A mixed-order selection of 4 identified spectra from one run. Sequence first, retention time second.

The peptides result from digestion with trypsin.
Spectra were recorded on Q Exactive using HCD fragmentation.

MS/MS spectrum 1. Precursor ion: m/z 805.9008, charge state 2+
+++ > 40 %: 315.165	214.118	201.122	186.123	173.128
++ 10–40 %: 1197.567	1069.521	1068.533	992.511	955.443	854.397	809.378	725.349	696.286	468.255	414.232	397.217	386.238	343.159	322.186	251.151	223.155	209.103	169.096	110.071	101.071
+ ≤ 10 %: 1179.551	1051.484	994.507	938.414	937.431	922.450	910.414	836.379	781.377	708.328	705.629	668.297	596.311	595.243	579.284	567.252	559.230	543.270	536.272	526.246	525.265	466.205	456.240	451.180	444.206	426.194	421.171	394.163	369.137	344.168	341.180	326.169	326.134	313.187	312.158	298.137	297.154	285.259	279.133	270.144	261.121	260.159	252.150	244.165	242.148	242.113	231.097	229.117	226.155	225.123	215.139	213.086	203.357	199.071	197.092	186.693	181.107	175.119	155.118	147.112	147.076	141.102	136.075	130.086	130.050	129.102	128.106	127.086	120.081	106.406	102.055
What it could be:
* TVNVELTEEQAHIQ (99%)
Fragment ions: Q immonium (101.071) | E immonium (102.055) | H immonium (110.071) | y1-NH3 (130.050) | y1 (147.076) | a2 (173.128) | int(AH-CO) (181.107) | int(VN-CO) (186.123) | b2 (201.122) | int(AH) (209.103) | int(TE-H2O) (213.086) | int(VN) (214.118) | int(LT) (215.139) | int(HI-CO) (223.155) | int(VE) (229.117) | int(TE) (231.097) | y2-H2O (242.148) | int(HI) (251.151) | y2 (260.159) | b3-H2O (297.154) | b3-NH3 (298.137) | int(VNV) (313.187) | b3 (315.165) | int(AHI) (322.186) | int(NVE) (343.159) | a4 (386.238) | y3 (397.217) | b4 (414.232) | int(NVEL) (456.240) | int(EQAH) (466.205) | y4 (468.255) | b5-H2O (525.265) | b5-NH3 (526.246) | b5 (543.270) | y5-NH3 (579.284) | y5 (596.311) | y6-NH3 (708.328) | y6 (725.349) | y7-H2O (836.379) | y7 (854.397) | y8-H2O (937.431) | y8-NH3 (938.414) | y8 (955.443) | y9 (1068.533) | y10-H2O (1179.551) | y10 (1197.567)
RT: 73.7 min

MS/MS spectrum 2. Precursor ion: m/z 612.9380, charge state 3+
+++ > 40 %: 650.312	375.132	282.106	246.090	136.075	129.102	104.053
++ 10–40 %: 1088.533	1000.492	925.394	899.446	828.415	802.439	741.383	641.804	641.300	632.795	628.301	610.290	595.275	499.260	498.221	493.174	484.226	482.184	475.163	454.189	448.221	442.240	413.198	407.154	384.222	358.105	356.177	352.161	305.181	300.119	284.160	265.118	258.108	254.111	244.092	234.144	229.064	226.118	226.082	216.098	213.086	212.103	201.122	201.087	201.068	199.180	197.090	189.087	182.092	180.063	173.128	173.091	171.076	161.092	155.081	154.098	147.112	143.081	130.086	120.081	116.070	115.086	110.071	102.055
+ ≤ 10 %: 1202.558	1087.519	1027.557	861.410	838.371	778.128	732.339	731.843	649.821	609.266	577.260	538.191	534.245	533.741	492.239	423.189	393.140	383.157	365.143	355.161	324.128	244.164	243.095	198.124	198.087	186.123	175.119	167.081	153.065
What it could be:
* MNEYPN[Deamidated]STASIEGHASK (95%)
Fragment ions: E immonium (102.055) | M immonium (104.053) | H immonium (110.071) | y1-H2O (129.102) | y1-NH3 (130.086) | Y immonium (136.075) | y1 (147.112) | int(TA-H2O) (155.081) | int(ST-CO) (161.092) | int(ST-H2O) (171.076) | int(TA) (173.091) | int(SI-CO) (173.128) | int(ST) (189.087) | int(SI) (201.122) | int(PN[Deamidated]) (213.086) | int(NE-CO) (216.098) | int(NE-H2O) (226.082) | b2-NH3 (229.064) | y2 (234.144) | int(NE) (244.092) | b2 (246.090) | int(PN[Deamidated]S-H2O) (282.106) | int(PN[Deamidated]S) (300.119) | y3 (305.181) | int(EGH) (324.128) | b3-NH3 (358.105) | b3 (375.132) | int(NEY) (407.154) | y4 (442.240) | y10-NH3(2+) (492.239) | y5 (499.260) | b4 (538.191) | y6-H2O (610.290) | y6 (628.301) | y13-H2O(2+) (641.300) | y13-NH3(2+) (641.804) | y13(2+) (650.312) | y14(2+) (731.843) | y14(2+)+i (732.339) | y7 (741.383) | y8 (828.415) | y9 (899.446) | y10 (1000.492) | y11 (1087.519) | y12 (1202.558)
RT: 46.1 min

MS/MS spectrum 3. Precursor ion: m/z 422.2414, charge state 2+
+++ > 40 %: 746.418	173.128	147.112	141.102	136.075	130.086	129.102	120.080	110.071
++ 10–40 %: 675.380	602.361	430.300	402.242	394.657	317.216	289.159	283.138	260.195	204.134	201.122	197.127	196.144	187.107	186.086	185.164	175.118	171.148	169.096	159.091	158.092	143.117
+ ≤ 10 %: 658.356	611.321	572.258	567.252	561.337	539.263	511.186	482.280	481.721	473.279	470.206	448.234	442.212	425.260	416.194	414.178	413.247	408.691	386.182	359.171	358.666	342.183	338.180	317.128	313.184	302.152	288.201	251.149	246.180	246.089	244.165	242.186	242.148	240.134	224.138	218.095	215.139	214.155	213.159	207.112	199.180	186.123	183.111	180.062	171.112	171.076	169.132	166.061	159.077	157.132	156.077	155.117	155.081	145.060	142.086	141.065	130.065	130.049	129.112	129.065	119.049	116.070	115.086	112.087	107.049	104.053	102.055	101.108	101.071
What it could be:
* PANMLGLK (99%)
Fragment ions: K immonium (101.108) | M immonium (104.053) | y1-H2O (129.102) | y1-NH3 (130.086) | a2 (141.102) | y1 (147.112) | b2 (169.096) | y2-H2O (242.186) | y2 (260.195) | b3 (283.138) | int(MLG) (302.152) | int(ANM) (317.128) | y3 (317.216) | int(NML) (359.171) | a4 (386.182) | b4 (414.178) | int(NMLG) (416.194) | y4 (430.300) | y5 (561.337) | b6-NH3 (567.252) | y6-NH3 (658.356) | y6 (675.380) | y7 (746.418)
RT: 51.8 min

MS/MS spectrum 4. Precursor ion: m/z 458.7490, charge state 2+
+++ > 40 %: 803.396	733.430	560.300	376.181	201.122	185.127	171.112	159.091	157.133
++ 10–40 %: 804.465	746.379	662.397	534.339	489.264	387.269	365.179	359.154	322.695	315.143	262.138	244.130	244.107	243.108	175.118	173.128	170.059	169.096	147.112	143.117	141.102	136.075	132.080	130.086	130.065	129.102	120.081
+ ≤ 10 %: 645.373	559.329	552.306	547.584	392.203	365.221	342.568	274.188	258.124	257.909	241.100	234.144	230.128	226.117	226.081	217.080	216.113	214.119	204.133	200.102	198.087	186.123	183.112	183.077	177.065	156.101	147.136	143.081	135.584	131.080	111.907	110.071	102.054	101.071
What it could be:
* IGWALNDK (99%)
Fragment ions: y1-H2O (129.102) | y1-NH3 (130.086) | a2 (143.117) | y1 (147.112) | W immonium (159.091) | b2 (171.112) | y2-H2O (244.130) | y2 (262.138) | int(GWA) (315.143) | y3-NH3 (359.154) | y6-NH3(2+) (365.179) | y3 (376.181) | y4 (489.264) | y5 (560.300) | y6 (746.379) | y7 (803.396)
RT: 65.9 min